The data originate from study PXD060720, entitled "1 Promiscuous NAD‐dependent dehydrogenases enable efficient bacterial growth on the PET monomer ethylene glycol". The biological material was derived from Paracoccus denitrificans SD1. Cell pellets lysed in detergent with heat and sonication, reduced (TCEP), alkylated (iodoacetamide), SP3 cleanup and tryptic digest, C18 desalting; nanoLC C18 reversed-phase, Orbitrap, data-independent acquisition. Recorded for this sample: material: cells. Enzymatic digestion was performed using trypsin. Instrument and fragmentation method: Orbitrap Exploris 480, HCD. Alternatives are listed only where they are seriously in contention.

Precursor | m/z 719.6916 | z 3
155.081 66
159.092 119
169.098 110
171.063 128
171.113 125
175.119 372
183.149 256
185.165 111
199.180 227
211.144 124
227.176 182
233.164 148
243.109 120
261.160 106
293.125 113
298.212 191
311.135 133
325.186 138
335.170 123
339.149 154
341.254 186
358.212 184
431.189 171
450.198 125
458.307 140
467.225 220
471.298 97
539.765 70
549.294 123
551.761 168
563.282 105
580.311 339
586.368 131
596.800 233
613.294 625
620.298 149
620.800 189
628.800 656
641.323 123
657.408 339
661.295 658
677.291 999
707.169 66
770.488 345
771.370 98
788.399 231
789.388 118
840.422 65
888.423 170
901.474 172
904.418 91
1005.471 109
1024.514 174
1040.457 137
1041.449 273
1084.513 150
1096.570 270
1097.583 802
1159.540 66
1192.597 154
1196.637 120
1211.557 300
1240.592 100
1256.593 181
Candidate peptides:
1) TSQNPIFIPGPTNIPEEM[Oxidation]R (prob. 99%)
Modifications: oxidation on M18 | Formula: C94H149N25O31S | Monoisotopic mass: 2156.0572 Da | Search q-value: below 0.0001 | Protein: L-aspartate--glyoxylate aminotransferase (bhcA, A1B8Z3) | Measured neutral mass: 2156.053 Da | Residues the ladder does not order: T1-N4, P5-I6, N13-I14, P15-M18
Fragment annotation: y1 at 175.119, y5 at 677.291, y5++ at 339.149, y7 at 904.418, y8 at 1005.471, y9++ at 551.761, y10 at 1159.540, y11 at 1256.593, y11++ at 628.800, b4 at 431.189, b6 at 641.323, b7 at 788.399, b8 at 901.474, y5-CH4SO at 613.294, y7-CH4SO at 840.422, y9-H2O at 1084.513, y11-CH4SO at 1192.597, y11-CH4SO++ at 596.800, b7-NH3 at 771.370, internal NPI at 325.186, internal PIF at 358.212, internal PGPTN at 467.225, internal PIFI at 471.298, internal PGPTNI at 580.311